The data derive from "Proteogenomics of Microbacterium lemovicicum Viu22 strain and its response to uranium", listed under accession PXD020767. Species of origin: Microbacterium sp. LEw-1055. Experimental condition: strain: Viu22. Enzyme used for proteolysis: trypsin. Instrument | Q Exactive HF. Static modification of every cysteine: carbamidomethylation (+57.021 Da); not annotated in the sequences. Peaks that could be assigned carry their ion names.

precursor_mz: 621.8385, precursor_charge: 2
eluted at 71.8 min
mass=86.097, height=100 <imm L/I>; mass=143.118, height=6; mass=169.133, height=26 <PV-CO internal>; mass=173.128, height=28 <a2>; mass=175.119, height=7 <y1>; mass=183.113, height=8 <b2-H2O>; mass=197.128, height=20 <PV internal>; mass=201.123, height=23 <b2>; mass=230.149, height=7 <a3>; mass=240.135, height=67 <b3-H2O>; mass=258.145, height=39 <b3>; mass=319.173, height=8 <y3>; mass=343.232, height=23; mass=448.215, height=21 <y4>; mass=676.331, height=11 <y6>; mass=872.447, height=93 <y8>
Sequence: ISGLPVIDESGR
Confidence: 99%
Mods: none
Molecular formula: C53H91N15O19
Theoretical neutral mass: 1241.6616 Da
Error: +0.7 ppm
Intensity explained: 94%
Residues whose order the peaks leave open: I1-S2, P5-V6, I7-D8, S10-G11